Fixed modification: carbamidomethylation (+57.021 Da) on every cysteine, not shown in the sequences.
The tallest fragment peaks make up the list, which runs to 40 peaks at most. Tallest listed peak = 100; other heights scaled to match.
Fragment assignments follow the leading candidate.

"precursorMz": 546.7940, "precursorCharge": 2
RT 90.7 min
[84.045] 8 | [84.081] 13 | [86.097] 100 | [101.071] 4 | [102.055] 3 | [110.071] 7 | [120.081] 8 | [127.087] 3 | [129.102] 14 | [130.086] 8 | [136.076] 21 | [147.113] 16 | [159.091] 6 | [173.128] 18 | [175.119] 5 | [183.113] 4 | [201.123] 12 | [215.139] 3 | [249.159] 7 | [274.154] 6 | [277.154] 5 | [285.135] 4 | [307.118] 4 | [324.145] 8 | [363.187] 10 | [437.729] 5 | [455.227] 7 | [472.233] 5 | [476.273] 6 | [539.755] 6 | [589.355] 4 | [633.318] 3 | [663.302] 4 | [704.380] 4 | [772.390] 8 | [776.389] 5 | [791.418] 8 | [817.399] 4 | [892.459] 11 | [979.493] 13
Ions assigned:
147.11,y1
363.19,y3
476.27,y4
589.36,y5
704.38,y6
791.42,y7
892.46,y8
979.49,y9
201.12,b2
129.10,y1-H2O
130.09,y1-NH3
437.73,y8-H2O++
183.11,b2-H2O
173.13,a2
84.05,Imm-E-H2O
84.08,Imm-K-NH3
86.10,Imm-L/I
102.06,Imm-E
Likeliest peptide: ISTSDILSEK
Match probability: 0.99
Other possibilities: n/a
PTMs: none
Formula: C46H81N11O19
Calculated mass: 1091.5710 Da
Bond coverage: 8 of 9
Precursor neutral mass: 1091.573 Da
Order not shown by the fragments: S8-E9

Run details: The analysed material came from Homo sapiens. Sample details: strain: LoVo. For digestion, trypsin was used. Spectra were acquired by HCD fragmentation.